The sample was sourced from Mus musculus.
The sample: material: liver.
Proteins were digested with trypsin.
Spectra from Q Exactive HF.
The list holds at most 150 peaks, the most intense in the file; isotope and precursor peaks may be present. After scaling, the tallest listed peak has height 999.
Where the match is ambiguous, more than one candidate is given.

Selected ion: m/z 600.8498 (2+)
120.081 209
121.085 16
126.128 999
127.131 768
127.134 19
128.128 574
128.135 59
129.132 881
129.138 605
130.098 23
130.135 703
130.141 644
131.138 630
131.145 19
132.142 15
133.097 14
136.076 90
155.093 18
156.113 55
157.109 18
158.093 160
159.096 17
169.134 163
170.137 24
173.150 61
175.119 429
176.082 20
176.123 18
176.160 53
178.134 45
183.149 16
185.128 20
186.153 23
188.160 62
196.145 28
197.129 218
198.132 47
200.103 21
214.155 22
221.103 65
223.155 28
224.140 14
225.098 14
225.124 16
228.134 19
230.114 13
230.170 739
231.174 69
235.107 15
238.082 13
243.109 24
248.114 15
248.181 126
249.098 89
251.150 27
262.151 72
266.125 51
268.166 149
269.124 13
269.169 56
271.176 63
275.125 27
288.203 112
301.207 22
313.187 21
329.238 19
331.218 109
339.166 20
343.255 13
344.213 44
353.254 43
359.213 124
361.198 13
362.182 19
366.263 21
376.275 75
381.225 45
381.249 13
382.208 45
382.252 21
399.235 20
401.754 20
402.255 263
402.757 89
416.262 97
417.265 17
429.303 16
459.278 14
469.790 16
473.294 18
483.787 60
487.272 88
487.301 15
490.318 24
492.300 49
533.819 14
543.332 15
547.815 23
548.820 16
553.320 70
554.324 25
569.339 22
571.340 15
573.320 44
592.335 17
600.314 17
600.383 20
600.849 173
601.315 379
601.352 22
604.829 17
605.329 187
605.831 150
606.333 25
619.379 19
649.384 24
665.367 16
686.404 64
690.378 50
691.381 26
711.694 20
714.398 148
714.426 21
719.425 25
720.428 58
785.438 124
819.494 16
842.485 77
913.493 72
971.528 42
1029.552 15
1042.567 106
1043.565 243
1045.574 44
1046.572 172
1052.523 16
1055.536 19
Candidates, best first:
1. (tmt)-EQNLAQLR [0.98]
Modified residues: a TMT 6/10/11-plex tag on the N-terminus
Elemental formula: C48[13C]4H90N15[15N]O16
Monoisotopic mass: 1199.6825 Da
Precursor error: +2.1 ppm
Cleavages seen: 6 of 7
From protein: Medium-chain acyl-CoA ligase ACSF2, mitochondrial (Acsf2, Q8VCW8)
Location: 239-246
Precursor neutral mass: 1199.685 Da
Residues the ladder does not order: N3-L4
Fragment ions: 126.128 [tag reporter], 127.131 [tag reporter], 127.134 [tag reporter], 128.128 [tag reporter], 128.135 [tag reporter], 129.132 [tag reporter], 129.138 [tag reporter], 130.135 [tag reporter], 130.141 [tag reporter], 131.138 [tag reporter], 131.145 [tag reporter], 132.142 [tag reporter M+1], 157.109 [y1-H2O], 158.093 [y1-NH3], 159.096 [y1-NH3 M+1], 175.119 [y1], 176.123 [y1 M+1], 230.170 [cleaved tag], 231.174 [cleaved tag M+1], 271.176 [y2-NH3], 288.203 [y2], 313.187 [int(LAQ)], 331.218 [a1], 359.213 [b1], 399.235 [y3-NH3], 416.262 [y3], 417.265 [y3 M+1], 459.278 [a2], 487.272 [b2], 487.301 [y4], 573.320 [a3], 592.335 [prec-NH3^2+], 600.849 [prec^2+], 601.352 [prec^2+ M+1], 686.404 [a4], 714.398 [b4], 714.426 [y6], 785.438 [b5], 842.485 [y7], 913.493 [b6]